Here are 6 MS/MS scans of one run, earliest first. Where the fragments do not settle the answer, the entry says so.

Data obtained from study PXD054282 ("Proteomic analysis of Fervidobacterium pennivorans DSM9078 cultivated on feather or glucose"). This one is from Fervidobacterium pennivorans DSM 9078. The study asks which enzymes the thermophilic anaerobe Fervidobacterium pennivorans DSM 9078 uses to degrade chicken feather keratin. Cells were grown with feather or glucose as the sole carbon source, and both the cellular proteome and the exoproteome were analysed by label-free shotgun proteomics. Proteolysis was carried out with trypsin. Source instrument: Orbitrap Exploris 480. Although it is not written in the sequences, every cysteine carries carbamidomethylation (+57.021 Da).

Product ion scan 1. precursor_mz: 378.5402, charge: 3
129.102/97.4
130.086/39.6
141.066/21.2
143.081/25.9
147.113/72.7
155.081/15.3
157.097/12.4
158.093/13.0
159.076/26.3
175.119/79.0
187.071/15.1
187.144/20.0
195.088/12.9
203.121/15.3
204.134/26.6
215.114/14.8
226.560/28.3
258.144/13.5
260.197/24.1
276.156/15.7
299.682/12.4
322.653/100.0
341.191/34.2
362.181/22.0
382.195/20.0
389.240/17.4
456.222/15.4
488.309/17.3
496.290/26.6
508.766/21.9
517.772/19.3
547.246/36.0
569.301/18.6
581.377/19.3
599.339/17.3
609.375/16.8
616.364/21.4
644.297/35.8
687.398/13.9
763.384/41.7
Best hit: VGTIGHIDHGK
Estimated confidence: near certain
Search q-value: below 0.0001; From protein: Elongation factor Tu (tuf, H9UD99); Measured neutral mass: 1132.599 Da
What each peak is:
129.102/97.4 "a(2)"
130.086/39.6 "y(1)-NH3"
141.066/21.2 "internal-GT-H2O"
143.081/25.9 "n/a"
147.113/72.7 "y(1)"
155.081/15.3 "n/a"
157.097/12.4 "b(2)"
158.093/13.0 "n/a"
159.076/26.3 "internal-GT"
175.119/79.0 "n/a"
187.071/15.1 "n/a"
187.144/20.0 "n/a"
195.088/12.9 "internal-GH"
203.121/15.3 "n/a"
204.134/26.6 "y(2)"
215.114/14.8 "n/a"
226.560/28.3 "n/a"
258.144/13.5 "b(3)"
260.197/24.1 "n/a"
276.156/15.7 "n/a"
299.682/12.4 "n/a"
322.653/100.0 "n/a"
341.191/34.2 "y(3)"
362.181/22.0 "n/a"
382.195/20.0 "y(7)++"
389.240/17.4 "n/a"
456.222/15.4 "y(4)"
488.309/17.3 "n/a"
496.290/26.6 "n/a"
508.766/21.9 "y(10)-H2O++"
517.772/19.3 "y(10)++"
547.246/36.0 "n/a"
569.301/18.6 "y(5)"
581.377/19.3 "n/a"
599.339/17.3 "n/a"
609.375/16.8 "n/a"
616.364/21.4 "n/a"
644.297/35.8 "n/a"
687.398/13.9 "n/a"
763.384/41.7 "y(7)"

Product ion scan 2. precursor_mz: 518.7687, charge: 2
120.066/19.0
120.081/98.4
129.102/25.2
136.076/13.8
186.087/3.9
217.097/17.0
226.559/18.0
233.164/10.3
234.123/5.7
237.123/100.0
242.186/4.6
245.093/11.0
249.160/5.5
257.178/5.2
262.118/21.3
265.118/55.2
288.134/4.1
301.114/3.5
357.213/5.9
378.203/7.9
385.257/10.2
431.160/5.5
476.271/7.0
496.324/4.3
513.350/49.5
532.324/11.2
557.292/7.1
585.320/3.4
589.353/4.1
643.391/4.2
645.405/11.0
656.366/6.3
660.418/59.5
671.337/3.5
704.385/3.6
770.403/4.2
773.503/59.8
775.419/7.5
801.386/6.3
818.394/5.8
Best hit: FNADIKEVT
Estimated confidence: very likely
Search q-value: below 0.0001; From protein: Flagellin (Ferpe_1849, H9UEF6); Measured neutral mass: 1035.523 Da
What each peak is:
120.066/19.0 "y(1)"
120.081/98.4 "F immonium"
129.102/25.2 "n/a"
136.076/13.8 "n/a"
186.087/3.9 "n/a"
217.097/17.0 "n/a"
226.559/18.0 "n/a"
233.164/10.3 "n/a"
234.123/5.7 "a(2)"
237.123/100.0 "n/a"
242.186/4.6 "n/a"
245.093/11.0 "b(2)-NH3"
249.160/5.5 "n/a"
257.178/5.2 "n/a"
262.118/21.3 "b(2)"
265.118/55.2 "n/a"
288.134/4.1 "n/a"
301.114/3.5 "internal-NAD"
357.213/5.9 "internal-DIK"
378.203/7.9 "n/a"
385.257/10.2 "n/a"
431.160/5.5 "b(4)-NH3"
476.271/7.0 "y(4)"
496.324/4.3 "n/a"
513.350/49.5 "n/a"
532.324/11.2 "n/a"
557.292/7.1 "n/a"
585.320/3.4 "n/a"
589.353/4.1 "y(5)"
643.391/4.2 "n/a"
645.405/11.0 "n/a"
656.366/6.3 "n/a"
660.418/59.5 "n/a"
671.337/3.5 "n/a"
704.385/3.6 "y(6)"
770.403/4.2 "n/a"
773.503/59.8 "n/a"
775.419/7.5 "y(7)"
801.386/6.3 "n/a"
818.394/5.8 "n/a"

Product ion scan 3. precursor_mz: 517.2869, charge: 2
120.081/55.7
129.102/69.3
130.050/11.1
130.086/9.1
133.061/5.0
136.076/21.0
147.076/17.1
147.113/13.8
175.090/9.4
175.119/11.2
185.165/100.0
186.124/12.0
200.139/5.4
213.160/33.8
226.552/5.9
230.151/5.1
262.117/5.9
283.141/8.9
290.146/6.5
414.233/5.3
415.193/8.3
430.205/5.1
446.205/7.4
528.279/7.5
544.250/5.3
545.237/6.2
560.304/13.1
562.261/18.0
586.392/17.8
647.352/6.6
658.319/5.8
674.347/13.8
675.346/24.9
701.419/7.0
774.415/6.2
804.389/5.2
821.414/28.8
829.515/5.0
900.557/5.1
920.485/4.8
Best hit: IVFNGKDIQ
Estimated confidence: near certain
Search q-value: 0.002; From protein: Amino acid/amide ABC transporter ATP-binding protein 2, HAAT family (Ferpe_1493, H9UDG9); Measured neutral mass: 1032.559 Da
What each peak is:
120.081/55.7 "F immonium"
129.102/69.3 "n/a"
130.050/11.1 "y(1)-NH3"
130.086/9.1 "n/a"
133.061/5.0 "n/a"
136.076/21.0 "n/a"
147.076/17.1 "y(1)"
147.113/13.8 "n/a"
175.090/9.4 "n/a"
175.119/11.2 "n/a"
185.165/100.0 "a(2)"
186.124/12.0 "internal-GK"
200.139/5.4 "n/a"
213.160/33.8 "b(2)"
226.552/5.9 "n/a"
230.151/5.1 "n/a"
262.117/5.9 "internal-FN"
283.141/8.9 "n/a"
290.146/6.5 "n/a"
414.233/5.3 "internal-GKDI"
415.193/8.3 "internal-NGKD"
430.205/5.1 "n/a"
446.205/7.4 "n/a"
528.279/7.5 "n/a"
544.250/5.3 "n/a"
545.237/6.2 "n/a"
560.304/13.1 "y(5)"
562.261/18.0 "n/a"
586.392/17.8 "n/a"
647.352/6.6 "n/a"
658.319/5.8 "n/a"
674.347/13.8 "y(6)"
675.346/24.9 "n/a"
701.419/7.0 "n/a"
774.415/6.2 "b(7)"
804.389/5.2 "y(7)-NH3"
821.414/28.8 "y(7)"
829.515/5.0 "n/a"
900.557/5.1 "n/a"
920.485/4.8 "y(8)"

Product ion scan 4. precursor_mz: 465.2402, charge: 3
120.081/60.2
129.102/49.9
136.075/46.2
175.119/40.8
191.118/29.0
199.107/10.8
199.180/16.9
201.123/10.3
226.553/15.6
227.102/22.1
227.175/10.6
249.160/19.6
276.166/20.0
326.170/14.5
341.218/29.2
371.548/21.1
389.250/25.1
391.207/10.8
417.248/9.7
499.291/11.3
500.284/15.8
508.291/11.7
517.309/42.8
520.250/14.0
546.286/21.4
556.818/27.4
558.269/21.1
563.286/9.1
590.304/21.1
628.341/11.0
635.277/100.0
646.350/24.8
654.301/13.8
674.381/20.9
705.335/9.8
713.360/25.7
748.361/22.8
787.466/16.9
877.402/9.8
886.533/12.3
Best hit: RSFEDLEQLTR
Estimated confidence: near certain
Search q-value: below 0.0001; From protein: Serine--tRNA ligase (serS, H9U9M1); Measured neutral mass: 1392.699 Da
What each peak is:
120.081/60.2 "F immonium"
129.102/49.9 "n/a"
136.075/46.2 "n/a"
175.119/40.8 "y(1)"
191.118/29.0 "n/a"
199.107/10.8 "n/a"
199.180/16.9 "n/a"
201.123/10.3 "n/a"
226.553/15.6 "n/a"
227.102/22.1 "n/a"
227.175/10.6 "n/a"
249.160/19.6 "n/a"
276.166/20.0 "y(2)"
326.170/14.5 "n/a"
341.218/29.2 "n/a"
371.548/21.1 "n/a"
389.250/25.1 "y(3)"
391.207/10.8 "b(3)"
417.248/9.7 "n/a"
499.291/11.3 "n/a"
500.284/15.8 "y(4)-NH3"
508.291/11.7 "n/a"
517.309/42.8 "y(4)"
520.250/14.0 "b(4)"
546.286/21.4 "n/a"
556.818/27.4 "n/a"
558.269/21.1 "n/a"
563.286/9.1 "n/a"
590.304/21.1 "n/a"
628.341/11.0 "y(5)-H2O"
635.277/100.0 "b(5)"
646.350/24.8 "y(5)"
654.301/13.8 "n/a"
674.381/20.9 "n/a"
705.335/9.8 "n/a"
713.360/25.7 "n/a"
748.361/22.8 "b(6)"
787.466/16.9 "n/a"
877.402/9.8 "b(7)"
886.533/12.3 "n/a"

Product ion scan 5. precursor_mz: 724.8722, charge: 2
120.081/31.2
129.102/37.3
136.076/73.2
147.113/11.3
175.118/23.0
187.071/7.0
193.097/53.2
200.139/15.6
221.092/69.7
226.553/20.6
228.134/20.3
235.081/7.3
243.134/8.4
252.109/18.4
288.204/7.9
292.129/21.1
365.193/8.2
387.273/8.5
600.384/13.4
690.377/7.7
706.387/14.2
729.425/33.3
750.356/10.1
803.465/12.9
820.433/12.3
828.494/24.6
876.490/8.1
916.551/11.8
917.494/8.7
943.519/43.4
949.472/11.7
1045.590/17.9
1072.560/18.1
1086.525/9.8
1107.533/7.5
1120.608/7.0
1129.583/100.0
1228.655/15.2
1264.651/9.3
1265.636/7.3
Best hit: GYVGEDVENVVLR
Estimated confidence: near certain
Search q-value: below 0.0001; From protein: ATP-dependent Clp protease ATP-binding subunit ClpX (clpX, H9UCB7); Measured neutral mass: 1447.730 Da
What each peak is:
120.081/31.2 "n/a"
129.102/37.3 "n/a"
136.076/73.2 "Y immonium"
147.113/11.3 "n/a"
175.118/23.0 "y(1)"
187.071/7.0 "internal-GE"
193.097/53.2 "a(2)"
200.139/15.6 "n/a"
221.092/69.7 "b(2)"
226.553/20.6 "n/a"
228.134/20.3 "n/a"
235.081/7.3 "n/a"
243.134/8.4 "n/a"
252.109/18.4 "n/a"
288.204/7.9 "y(2)"
292.129/21.1 "n/a"
365.193/8.2 "n/a"
387.273/8.5 "y(3)"
600.384/13.4 "y(5)"
690.377/7.7 "n/a"
706.387/14.2 "n/a"
729.425/33.3 "y(6)"
750.356/10.1 "n/a"
803.465/12.9 "n/a"
820.433/12.3 "n/a"
828.494/24.6 "y(7)"
876.490/8.1 "n/a"
916.551/11.8 "n/a"
917.494/8.7 "n/a"
943.519/43.4 "y(8)"
949.472/11.7 "n/a"
1045.590/17.9 "n/a"
1072.560/18.1 "y(9)"
1086.525/9.8 "n/a"
1107.533/7.5 "n/a"
1120.608/7.0 "n/a"
1129.583/100.0 "y(10)"
1228.655/15.2 "y(11)"
1264.651/9.3 "n/a"
1265.636/7.3 "n/a"

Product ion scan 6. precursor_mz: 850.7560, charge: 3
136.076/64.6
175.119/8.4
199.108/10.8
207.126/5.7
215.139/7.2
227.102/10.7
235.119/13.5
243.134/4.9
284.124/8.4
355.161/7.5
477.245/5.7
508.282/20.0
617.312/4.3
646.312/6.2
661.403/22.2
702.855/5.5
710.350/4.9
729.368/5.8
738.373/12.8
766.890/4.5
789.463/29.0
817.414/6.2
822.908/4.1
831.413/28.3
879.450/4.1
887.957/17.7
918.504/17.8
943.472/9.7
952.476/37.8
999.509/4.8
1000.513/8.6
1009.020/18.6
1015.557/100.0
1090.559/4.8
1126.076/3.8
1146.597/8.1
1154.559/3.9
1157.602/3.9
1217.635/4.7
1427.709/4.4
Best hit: GAVEGSDFVINTAMAGGHGYLDLVR via the M+1 peak
Estimated confidence: toss-up
Measured neutral mass: 2549.246 Da (M+1 peak)
What each peak is:
136.076/64.6 "Y immonium"
175.119/8.4 "y(1)"
199.108/10.8 "n/a"
207.126/5.7 "n/a"
215.139/7.2 "n/a"
227.102/10.7 "n/a"
235.119/13.5 "n/a"
243.134/4.9 "n/a"
284.124/8.4 "n/a"
355.161/7.5 "n/a"
477.245/5.7 "n/a"
508.282/20.0 "n/a"
617.312/4.3 "n/a"
646.312/6.2 "n/a"
661.403/22.2 "n/a"
702.855/5.5 "n/a"
710.350/4.9 "n/a"
729.368/5.8 "n/a"
738.373/12.8 "n/a"
766.890/4.5 "n/a"
789.463/29.0 "n/a"
817.414/6.2 "n/a"
822.908/4.1 "n/a"
831.413/28.3 "y(24)+++"
879.450/4.1 "n/a"
887.957/17.7 "n/a"
918.504/17.8 "n/a"
943.472/9.7 "n/a"
952.476/37.8 "n/a"
999.509/4.8 "n/a"
1000.513/8.6 "n/a"
1009.020/18.6 "n/a"
1015.557/100.0 "n/a"
1090.559/4.8 "n/a"
1126.076/3.8 "n/a"
1146.597/8.1 "n/a"
1154.559/3.9 "n/a"
1157.602/3.9 "y(11)"
1217.635/4.7 "n/a"
1427.709/4.4 "n/a"